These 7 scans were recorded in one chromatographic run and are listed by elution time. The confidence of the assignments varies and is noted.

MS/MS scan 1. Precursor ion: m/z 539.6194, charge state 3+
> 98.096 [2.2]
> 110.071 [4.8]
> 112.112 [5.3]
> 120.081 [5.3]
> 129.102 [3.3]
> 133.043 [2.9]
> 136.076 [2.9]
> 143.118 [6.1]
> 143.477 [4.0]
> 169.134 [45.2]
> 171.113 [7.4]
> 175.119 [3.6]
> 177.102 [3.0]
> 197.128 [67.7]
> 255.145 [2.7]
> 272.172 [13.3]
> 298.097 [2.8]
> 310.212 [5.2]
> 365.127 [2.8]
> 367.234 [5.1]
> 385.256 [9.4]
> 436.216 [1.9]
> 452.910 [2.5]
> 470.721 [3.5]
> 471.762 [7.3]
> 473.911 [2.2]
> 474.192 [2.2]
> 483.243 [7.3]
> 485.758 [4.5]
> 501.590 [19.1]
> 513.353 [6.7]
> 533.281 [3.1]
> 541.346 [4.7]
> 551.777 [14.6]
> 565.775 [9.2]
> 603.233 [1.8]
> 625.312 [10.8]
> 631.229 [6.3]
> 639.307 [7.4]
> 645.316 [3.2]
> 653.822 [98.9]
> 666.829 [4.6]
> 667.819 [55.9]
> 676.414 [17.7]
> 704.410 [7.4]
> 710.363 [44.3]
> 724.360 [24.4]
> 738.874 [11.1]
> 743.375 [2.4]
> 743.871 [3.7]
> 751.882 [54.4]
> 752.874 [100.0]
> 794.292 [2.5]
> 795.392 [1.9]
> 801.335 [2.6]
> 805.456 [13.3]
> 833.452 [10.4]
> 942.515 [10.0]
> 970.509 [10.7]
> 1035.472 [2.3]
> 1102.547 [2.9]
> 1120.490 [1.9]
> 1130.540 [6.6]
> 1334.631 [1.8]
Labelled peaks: 175.119 is y1, 272.172 is y2, 385.256 is y3, 513.353 is y4, 942.515 is y8, 471.762 is y8^2, 666.829 is y12^2, 255.145 is y2-NH3, 533.281 is precursor-H2O^3
Sequences that fit:
#1 VLAESSSSNPMKLPR picked at isotope +1 - 75%
#2 another sequence or form - 25%
Neutral mass: 1615.836 Da (M+1 peak)

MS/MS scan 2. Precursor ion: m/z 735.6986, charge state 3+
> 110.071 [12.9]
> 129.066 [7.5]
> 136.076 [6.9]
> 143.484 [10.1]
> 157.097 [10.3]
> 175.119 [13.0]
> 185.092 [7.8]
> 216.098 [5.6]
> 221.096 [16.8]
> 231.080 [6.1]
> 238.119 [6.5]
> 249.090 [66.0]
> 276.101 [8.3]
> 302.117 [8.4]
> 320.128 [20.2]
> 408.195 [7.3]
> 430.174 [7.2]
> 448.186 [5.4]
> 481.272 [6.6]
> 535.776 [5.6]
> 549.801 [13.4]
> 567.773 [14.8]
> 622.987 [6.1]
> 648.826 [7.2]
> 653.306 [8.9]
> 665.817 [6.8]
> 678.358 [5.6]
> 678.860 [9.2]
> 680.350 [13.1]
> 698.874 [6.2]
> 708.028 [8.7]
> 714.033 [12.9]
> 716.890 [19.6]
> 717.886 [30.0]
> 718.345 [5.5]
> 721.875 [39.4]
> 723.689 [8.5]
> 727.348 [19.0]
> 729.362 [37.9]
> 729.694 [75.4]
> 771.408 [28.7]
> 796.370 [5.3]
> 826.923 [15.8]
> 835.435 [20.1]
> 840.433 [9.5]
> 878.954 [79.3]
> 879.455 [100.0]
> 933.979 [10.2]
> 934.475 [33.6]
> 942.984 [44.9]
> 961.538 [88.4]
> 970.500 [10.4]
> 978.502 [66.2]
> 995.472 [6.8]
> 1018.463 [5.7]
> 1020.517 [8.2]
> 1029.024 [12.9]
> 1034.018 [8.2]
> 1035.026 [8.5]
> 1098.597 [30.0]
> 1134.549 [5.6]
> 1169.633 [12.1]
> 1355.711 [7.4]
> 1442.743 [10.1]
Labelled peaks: 175.119 is y1, 961.538 is y7, 481.272 is y7^2, 1098.597 is y8, 549.801 is y8^2, 1169.633 is y9, 1355.711 is y10, 678.358 is y10^2, 1442.743 is y11, 721.875 is y11^2, 771.408 is y12^2, 835.435 is y13^2, 878.954 is y14^2, 942.984 is y15^2, 978.502 is y16^2, 1029.024 is y17^2, 249.090 is b2, 320.128 is b3, 448.186 is b4, 826.923 is y13-NH3^2, 933.979 is y15-H2O^2, 934.475 is y15-NH3^2, 1020.517 is y17-NH3^2, 231.080 is b2-H2O, 302.117 is b3-H2O, 430.174 is b4-H2O, 221.096 is a2, 714.033 is precursor-CH4SO^3, 729.362 is precursor-H2O^3, 729.694 is precursor-NH3^3, 110.071 is H immonium, 136.076 is Y immonium, 678.860 is y10^2 M+1, 879.455 is y14^2 M+1
Sequences that fit:
#1 M(+15.99)TAQSQVSWAHPEYIKRR picked at isotope +1 - 90%
Calculated mass: 2203.0957 Da; Bond coverage: 12 of 17; Neutral mass: 2204.074 Da (M+1 peak)

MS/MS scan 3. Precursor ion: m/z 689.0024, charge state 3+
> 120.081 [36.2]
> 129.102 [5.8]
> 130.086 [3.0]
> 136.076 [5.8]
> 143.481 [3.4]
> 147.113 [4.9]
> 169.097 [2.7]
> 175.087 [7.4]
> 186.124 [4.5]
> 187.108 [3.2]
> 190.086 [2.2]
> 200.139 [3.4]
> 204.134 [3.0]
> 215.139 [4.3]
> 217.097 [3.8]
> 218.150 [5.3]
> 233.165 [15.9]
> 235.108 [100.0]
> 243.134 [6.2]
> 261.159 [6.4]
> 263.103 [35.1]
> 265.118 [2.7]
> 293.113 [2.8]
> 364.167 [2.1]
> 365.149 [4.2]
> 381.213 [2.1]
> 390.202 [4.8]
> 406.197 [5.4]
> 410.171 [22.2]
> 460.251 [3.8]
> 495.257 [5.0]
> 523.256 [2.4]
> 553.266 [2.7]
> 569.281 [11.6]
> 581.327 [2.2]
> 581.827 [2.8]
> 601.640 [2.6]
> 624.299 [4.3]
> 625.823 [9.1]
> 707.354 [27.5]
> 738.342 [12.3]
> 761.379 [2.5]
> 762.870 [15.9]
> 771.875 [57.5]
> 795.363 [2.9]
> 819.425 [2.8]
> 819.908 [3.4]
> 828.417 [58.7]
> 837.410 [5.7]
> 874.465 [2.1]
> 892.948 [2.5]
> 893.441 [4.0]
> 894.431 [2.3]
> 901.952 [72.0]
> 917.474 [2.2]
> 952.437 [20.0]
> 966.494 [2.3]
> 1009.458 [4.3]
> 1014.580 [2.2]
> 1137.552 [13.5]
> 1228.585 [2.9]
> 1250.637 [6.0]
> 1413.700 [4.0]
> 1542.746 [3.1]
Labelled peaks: 147.113 is y1, 218.150 is y2, 381.213 is y3, 495.257 is y4, 624.299 is y5, 738.342 is y6, 837.410 is y7, 952.437 is y8, 1137.552 is y9, 569.281 is y9^2, 1250.637 is y10, 625.823 is y10^2, 1413.700 is y11, 707.354 is y11^2, 1542.746 is y12, 771.875 is y12^2, 828.417 is y13^2, 901.952 is y14^2, 601.640 is y14^3, 263.103 is b2, 410.171 is b3, 523.256 is b4, 1228.585 is b9, 129.102 is y1-H2O, 130.086 is y1-NH3, 200.139 is y2-H2O, 762.870 is y12-H2O^2, 819.908 is y13-NH3^2, 892.948 is y14-H2O^2, 893.441 is y14-NH3^2, 235.108 is a2, 215.139 is internal IE-CO, 233.165 is internal FI-CO, 243.134 is internal IE, 261.159 is internal FI, 265.118 is internal EY-CO, 293.113 is internal EY, 390.202 is internal FIE, 406.197 is internal IEY, 553.266 is internal FIEY, 120.081 is F immonium, 136.076 is Y immonium
Sequences that fit:
#1 DFFIEYLK(+57.02)DVNENYAK - 60%
#2 DFFIEYLKD(+57.02)VNENYAK - 15%
#3 another sequence or form - 25%
These differ only in where the modification sits.
Neutral mass: 2063.985 Da

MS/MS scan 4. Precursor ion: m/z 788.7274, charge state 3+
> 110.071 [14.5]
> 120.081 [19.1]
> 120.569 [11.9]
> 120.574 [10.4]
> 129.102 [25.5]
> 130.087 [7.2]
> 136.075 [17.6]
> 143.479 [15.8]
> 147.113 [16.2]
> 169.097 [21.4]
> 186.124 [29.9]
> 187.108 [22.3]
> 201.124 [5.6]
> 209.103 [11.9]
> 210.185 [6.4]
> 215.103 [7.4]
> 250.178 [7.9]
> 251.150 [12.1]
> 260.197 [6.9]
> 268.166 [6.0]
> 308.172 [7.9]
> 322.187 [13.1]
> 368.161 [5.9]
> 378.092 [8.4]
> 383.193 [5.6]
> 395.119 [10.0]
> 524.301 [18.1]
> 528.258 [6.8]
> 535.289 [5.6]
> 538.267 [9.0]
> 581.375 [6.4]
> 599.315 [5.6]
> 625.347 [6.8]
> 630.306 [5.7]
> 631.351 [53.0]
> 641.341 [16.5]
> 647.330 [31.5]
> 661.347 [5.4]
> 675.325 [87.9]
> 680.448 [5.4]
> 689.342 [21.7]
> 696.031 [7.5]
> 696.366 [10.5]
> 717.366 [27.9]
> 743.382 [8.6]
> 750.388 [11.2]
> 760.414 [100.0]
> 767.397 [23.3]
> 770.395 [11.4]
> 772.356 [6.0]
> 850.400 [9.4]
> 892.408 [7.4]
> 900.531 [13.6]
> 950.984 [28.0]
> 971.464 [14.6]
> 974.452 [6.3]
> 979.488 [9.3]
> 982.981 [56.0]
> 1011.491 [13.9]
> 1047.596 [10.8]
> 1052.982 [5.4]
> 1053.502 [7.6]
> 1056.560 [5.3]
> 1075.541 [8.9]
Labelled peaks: 147.113 is y1, 260.197 is y2, 982.981 is y15^2, 1075.541 is y16^2, 717.366 is y16^3, 750.388 is y17^3, 215.103 is b2, 850.400 is b13^2, 971.464 is b15^2, 129.102 is y1-H2O, 130.087 is y1-NH3, 950.984 is y15-CH4SO^2, 383.193 is b3-NH3, 187.108 is a2, 767.397 is precursor-CH4SO^3, 120.081 is F immonium, 136.075 is Y immonium
Sequences that fit:
#1 DVK(+57.02)PM(+15.99)SQQFRDFFIEYLK - 35%
#2 another sequence or form - 65%
Neutral mass: 2363.160 Da

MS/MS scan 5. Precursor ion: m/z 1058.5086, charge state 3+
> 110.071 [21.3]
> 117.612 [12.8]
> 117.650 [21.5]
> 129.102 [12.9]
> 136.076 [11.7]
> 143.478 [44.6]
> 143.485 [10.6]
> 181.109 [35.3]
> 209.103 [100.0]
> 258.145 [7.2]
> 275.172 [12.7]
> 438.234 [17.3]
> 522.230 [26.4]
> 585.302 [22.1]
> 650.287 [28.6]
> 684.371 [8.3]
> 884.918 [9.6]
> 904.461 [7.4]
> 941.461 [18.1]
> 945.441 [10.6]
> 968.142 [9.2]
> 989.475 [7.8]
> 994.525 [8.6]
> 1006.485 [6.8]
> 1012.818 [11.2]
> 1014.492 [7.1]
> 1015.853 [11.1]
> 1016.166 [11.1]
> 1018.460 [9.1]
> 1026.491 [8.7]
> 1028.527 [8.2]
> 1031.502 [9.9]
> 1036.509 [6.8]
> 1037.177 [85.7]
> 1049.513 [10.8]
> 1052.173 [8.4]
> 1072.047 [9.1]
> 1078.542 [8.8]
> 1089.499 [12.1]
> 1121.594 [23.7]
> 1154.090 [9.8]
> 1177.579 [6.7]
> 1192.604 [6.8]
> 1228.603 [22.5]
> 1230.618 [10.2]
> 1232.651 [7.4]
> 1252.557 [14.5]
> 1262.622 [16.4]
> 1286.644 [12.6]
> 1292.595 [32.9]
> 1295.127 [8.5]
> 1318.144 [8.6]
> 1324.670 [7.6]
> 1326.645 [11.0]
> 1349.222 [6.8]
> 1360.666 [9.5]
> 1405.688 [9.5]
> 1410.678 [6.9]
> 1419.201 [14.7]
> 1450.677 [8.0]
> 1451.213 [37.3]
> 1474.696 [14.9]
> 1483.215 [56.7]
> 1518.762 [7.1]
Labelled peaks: 275.172 is y2, 438.234 is y3, 585.302 is y4, 684.371 is y5, 1292.595 is y10, 1405.688 is y11, 1518.762 is y12, 1078.542 is y17^2, 1262.622 is y21^2, 1326.645 is y22^2, 1483.215 is y25^2, 1012.818 is y26^3, 209.103 is b2, 522.230 is b5, 650.287 is b6, 1018.460 is b10, 1089.499 is b11, 1252.557 is b12, 884.918 is b16^2, 941.461 is b17^2, 129.102 is y1-H2O, 258.145 is y2-NH3, 1230.618 is y21-CH4SO^2, 1318.144 is y22-NH3^2, 1451.213 is y25-CH4SO^2, 1474.696 is y25-NH3^2, 181.109 is a2, 1037.177 is precursor-CH4SO^3, 110.071 is H immonium, 136.076 is Y immonium
Sequences that fit:
#1 HAPTDQPGVDAYKQM(+15.99)LISMLM(+31.99)NVFYQK - 45%
#2 HAPTDQPGVDAYKQM(+15.99)LISM(+31.99)LMNVFYQK - 40%
These differ only in where the modification sits.
Neutral mass: 3172.504 Da

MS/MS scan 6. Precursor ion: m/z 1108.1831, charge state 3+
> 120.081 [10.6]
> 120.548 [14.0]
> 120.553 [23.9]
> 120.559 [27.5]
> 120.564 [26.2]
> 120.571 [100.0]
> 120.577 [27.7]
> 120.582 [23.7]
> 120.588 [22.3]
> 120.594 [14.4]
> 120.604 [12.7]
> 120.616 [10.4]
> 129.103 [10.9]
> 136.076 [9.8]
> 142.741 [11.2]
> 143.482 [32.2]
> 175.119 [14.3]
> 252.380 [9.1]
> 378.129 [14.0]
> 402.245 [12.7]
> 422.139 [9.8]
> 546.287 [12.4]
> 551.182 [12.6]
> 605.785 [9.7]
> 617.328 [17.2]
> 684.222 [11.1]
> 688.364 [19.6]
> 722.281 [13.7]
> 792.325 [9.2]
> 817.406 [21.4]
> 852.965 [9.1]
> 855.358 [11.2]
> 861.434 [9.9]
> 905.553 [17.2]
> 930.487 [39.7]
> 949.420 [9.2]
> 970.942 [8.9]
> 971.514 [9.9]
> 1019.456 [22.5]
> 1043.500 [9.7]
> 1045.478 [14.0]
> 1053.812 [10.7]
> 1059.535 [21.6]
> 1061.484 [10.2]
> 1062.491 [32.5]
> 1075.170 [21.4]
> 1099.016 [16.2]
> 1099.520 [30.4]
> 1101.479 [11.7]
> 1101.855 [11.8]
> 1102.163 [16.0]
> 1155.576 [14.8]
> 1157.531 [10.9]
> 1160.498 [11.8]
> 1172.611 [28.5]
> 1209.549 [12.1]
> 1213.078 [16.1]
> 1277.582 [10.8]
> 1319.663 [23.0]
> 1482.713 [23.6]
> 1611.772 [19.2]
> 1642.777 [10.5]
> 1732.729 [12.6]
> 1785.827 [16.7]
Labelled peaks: 546.287 is y5, 617.328 is y6, 688.364 is y7, 817.406 is y8, 930.487 is y9, 1059.535 is y10, 1172.611 is y11, 1319.663 is y12, 1482.713 is y13, 722.281 is b5, 949.420 is b7, 1062.491 is b8, 1209.549 is b9, 129.103 is y1-H2O, 1155.576 is y11-NH3, 1045.478 is b8-NH3, 1102.163 is precursor-H2O^3, 378.129 is internal FDD, 120.081 is F immonium, 136.076 is Y immonium
Sequences that fit:
#1 (+42.01)-QYMEQLNIFDDVSSGAYM(+15.99)LELEAAENGVK - 35%
#2 another sequence or form - 65%
Neutral mass: 3321.527 Da

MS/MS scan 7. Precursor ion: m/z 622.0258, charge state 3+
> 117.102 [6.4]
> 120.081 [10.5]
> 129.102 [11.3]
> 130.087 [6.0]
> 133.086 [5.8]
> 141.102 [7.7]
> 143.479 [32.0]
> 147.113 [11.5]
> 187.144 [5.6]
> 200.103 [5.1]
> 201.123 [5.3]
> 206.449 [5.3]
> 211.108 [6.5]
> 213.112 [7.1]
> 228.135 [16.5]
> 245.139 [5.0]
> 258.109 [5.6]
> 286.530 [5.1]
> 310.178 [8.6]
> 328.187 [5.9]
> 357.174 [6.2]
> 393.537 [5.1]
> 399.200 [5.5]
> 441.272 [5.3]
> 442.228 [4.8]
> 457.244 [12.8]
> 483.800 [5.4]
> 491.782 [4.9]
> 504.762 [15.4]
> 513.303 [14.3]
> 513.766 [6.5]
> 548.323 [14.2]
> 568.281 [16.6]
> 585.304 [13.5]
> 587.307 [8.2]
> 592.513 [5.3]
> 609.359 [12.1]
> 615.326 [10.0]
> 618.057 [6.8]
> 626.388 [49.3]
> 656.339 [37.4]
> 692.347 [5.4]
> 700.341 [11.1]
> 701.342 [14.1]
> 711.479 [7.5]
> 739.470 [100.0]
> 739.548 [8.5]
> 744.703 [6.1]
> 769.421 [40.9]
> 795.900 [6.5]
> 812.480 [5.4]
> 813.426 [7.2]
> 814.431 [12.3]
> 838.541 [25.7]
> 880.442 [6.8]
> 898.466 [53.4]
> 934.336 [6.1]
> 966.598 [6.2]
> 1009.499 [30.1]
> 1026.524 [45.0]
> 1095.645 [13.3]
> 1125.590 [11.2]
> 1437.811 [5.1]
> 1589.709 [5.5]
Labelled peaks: 147.113 is y1, 310.178 is y2, 457.244 is y3, 585.304 is y4, 656.339 is y5, 769.421 is y6, 898.466 is y7, 1026.524 is y8, 513.766 is y8^2, 1125.590 is y9, 513.303 is b4, 626.388 is b5, 739.470 is b6, 838.541 is b7, 966.598 is b8, 483.800 is b8^2, 1095.645 is b9, 548.323 is b9^2, 129.102 is y1-H2O, 130.087 is y1-NH3, 568.281 is y4-NH3, 1009.499 is y8-NH3, 504.762 is y8-H2O^2, 609.359 is b5-NH3, 711.479 is a6, 200.103 is internal AQ, 228.135 is internal VQ, 258.109 is internal QE, 328.187 is internal VID, 357.174 is internal VQE, 441.272 is internal VIDL, 442.228 is internal QELA, 120.081 is F immonium
Sequences that fit:
#1 K(+57.02)VIDLIVQELAQFYK - 30%
#2 KVID(+57.02)LIVQELAQFYK - 25%
#3 (+57.02)-KVIDLIVQELAQFYK - 20%
#4 another sequence or form - 25%
These differ only in where the modification sits.
Neutral mass: 1863.056 Da

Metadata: Sample species: Caenorhabditis elegans. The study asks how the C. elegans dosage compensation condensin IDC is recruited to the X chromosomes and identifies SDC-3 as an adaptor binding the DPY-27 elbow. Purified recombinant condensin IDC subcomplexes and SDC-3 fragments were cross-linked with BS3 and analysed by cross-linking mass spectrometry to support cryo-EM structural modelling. Sample conditions: treatment: BS3 cross-linking; dose: 0.5 mM BS3; extract: in-gel trypsin digest of cross-linked bands. Cleaved with trypsin. Acquisition was done on Orbitrap Ascend.